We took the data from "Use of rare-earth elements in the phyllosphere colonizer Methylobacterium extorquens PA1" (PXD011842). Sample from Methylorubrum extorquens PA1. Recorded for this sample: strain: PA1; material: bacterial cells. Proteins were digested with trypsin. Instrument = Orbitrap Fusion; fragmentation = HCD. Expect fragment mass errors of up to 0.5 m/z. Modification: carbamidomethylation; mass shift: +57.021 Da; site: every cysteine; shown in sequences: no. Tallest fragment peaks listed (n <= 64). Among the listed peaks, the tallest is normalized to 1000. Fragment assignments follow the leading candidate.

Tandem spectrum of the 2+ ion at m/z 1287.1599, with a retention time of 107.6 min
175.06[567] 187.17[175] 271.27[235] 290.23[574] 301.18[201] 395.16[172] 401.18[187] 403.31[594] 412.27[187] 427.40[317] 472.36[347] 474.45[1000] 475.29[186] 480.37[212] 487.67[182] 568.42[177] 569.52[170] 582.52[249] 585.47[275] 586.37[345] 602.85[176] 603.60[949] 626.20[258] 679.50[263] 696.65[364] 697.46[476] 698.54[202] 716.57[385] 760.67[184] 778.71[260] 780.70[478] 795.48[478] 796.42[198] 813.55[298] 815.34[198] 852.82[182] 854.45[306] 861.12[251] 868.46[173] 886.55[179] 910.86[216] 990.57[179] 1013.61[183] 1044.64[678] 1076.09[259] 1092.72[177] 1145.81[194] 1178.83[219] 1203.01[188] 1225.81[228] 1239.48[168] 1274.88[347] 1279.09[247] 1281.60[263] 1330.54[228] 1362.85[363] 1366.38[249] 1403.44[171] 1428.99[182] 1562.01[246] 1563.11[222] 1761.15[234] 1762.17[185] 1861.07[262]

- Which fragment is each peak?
  y4 = 474.45 | y5 = 603.60 | y10 = 1044.64 | y3 = 403.31 | y2 = 290.23 | y1 = 175.06 | b9-H2O = 795.48 | b8-NH3 = 697.46 | y6 = 716.57 | y12 = 1274.88 | b6 = 586.37 | b9 = 813.55 | y5-H2O = 585.47 | b14-H2O = 1281.60 | b7-NH3 = 626.20 | precursor-NH3^2 = 1279.09 | y15 = 1562.01 | y17 = 1761.15 | y15+i = 1563.11 | b8-NH3+i = 698.54 | y11 = 1145.81 | b4 = 401.18 | y4+i = 475.29 | y17+i = 1762.17 | b15 = 1428.99 | y8 = 886.55 | b6-H2O = 568.42 | a2 = 187.17 | y8-H2O = 868.46

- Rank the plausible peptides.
  TLADNAGAVAQSLSETGTGLIEALDR, 99%

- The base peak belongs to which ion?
  For m/z 474.45, the assignment is y4: the last 4 residues (ALDR), charge 1+.

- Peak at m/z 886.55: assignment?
  The m/z 886.55 peak is y8, meaning the last 8 residues (GLIEALDR), charge 1+.

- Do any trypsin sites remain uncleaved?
  None.